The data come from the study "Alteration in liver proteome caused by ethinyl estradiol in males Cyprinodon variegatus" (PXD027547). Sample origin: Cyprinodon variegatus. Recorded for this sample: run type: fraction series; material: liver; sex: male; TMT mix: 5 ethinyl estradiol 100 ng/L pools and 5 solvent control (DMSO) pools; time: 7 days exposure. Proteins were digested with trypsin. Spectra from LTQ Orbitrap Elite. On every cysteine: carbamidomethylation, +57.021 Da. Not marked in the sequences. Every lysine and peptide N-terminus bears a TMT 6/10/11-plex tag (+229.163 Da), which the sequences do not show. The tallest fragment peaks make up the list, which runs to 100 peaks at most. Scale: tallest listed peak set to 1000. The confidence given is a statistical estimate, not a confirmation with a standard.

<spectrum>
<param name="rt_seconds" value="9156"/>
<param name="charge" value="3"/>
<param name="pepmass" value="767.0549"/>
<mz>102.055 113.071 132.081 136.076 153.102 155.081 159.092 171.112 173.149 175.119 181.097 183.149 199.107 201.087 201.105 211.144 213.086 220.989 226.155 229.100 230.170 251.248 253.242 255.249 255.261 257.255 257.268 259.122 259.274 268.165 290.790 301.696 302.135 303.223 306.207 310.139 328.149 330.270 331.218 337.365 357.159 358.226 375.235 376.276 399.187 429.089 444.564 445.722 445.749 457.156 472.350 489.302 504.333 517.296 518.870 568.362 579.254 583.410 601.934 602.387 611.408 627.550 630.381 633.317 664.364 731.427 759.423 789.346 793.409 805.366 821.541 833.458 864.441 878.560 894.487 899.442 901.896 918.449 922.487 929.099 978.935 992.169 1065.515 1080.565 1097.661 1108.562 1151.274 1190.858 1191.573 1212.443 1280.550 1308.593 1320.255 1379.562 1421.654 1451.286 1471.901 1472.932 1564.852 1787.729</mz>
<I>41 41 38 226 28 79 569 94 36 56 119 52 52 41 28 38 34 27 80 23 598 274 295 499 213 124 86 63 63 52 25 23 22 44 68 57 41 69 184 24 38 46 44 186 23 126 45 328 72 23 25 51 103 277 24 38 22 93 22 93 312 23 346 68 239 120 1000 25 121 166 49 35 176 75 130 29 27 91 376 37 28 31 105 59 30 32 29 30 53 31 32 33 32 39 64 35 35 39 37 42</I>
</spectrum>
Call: TWIEYWPTEAECQK (99%)
Modifications: only the fixed ones
Elemental formula: C100[13C]8H157N21[15N]2O30S
Monoisotopic mass: 2298.1397 Da
Mass error: +1.4 ppm
Explained intensity: 49%
Bonds covered: 11 of 13
From protein: Complement C3-like (A0A3Q2EAS2)
Protein positions: 1616-1629
Measured neutral mass: 2298.143 Da
Annotation: 102.055 = imm(E) | 136.076 = imm(Y) | 159.092 = imm(W) | 230.170 = whole tag | 302.135 = int(TEA) | 303.223 = a1 | 310.139 = int(PTE-H2O) | 328.149 = int(PTE) | 331.218 = b1 | 376.276 = y1 | 399.187 = int(PTEA) | 489.302 = a2 | 504.333 = y2 | 517.296 = b2 | 602.387 = a3 | 630.381 = b3 | 664.364 = y3 | 731.427 = a4 | 759.423 = b4 | 793.409 = y4 | 864.441 = y5 | 894.487 = a5 | 922.487 = b5 | 1080.565 = a6 | 1108.562 = b6